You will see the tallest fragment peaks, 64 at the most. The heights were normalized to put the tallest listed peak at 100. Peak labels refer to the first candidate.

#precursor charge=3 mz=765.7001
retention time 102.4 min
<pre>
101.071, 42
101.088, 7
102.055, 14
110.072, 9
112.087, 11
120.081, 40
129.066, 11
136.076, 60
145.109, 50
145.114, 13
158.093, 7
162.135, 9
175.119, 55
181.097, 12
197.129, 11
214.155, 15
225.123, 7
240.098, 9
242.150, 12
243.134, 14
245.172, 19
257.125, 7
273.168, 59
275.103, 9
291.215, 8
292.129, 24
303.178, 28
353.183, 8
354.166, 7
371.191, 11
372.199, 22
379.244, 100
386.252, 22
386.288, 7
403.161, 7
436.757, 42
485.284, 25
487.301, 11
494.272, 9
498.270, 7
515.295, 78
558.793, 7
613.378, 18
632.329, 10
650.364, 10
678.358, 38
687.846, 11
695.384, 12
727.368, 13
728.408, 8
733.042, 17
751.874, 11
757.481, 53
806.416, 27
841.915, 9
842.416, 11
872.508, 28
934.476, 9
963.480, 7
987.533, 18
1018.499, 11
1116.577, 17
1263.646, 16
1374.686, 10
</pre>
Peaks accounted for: 175.12 y1+ +R, 303.18 y2+ +Q, 273.17 b1+ +(itraq4)-Q, 386.25 b2+ +L, 515.30 b3+ +E, 678.36 b4+ +Y, 806.42 b5+ +Q, 934.48 b6+ +Q, 158.09 y1-NH3+, 372.20 y3-H3PO4+, 485.28 y4-H3PO4+, 757.48 y5-H3PO4+, 379.24 y5-H3PO4++, 872.51 y6-H3PO4+, 436.76 y6-H3PO4++, 987.53 y7-H3PO4+, 494.27 y7-H3PO4++, 1116.58 y8-H3PO4+, 558.79 y8-H3PO4++, 1263.65 y9-H3PO4+, 632.33 y9-H3PO4++, 841.92 y12-H3PO4++, 498.27 b3-NH3+, 245.17 a1+, 487.30 a3+, 650.36 a4+, 733.04 precursor-H3PO4+++, 225.12 internal LE-H2O, 243.13 internal LE, 257.13 internal QQ, 292.13 internal YQ, 386.29 internal K(itraq4)L, 101.07 imm(Q), 102.06 imm(E), 112.09 imm(R-NH3), 120.08 imm(F), 136.08 imm(Y), 145.11 tag ion, 842.42 y12-H3PO4++ 13C
Top candidate: (itraq4)-QLEYQQFEDDK(itraq4)LS(ph)QR - 99%
Modified residues: an iTRAQ 4-plex tag on the N-terminus, an iTRAQ 4-plex tag on K11 and phosphorylation on S13 | Monoisotopic mass: 2294.0824 Da | Share of listed intensity explained: 80% | Cleavages seen: 8 of 14 | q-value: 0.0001 | Observed mass: 2294.078 Da | Order not fixed by the main ion series: F7-S13

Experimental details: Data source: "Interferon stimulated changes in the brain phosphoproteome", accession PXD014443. The sample derives from Mus musculus. Recorded for this sample: material: primary astrocytes; extract: singly phosphorylated peptides; fraction: 2. Proteins were digested with trypsin. Acquisition instrument: Q Exactive.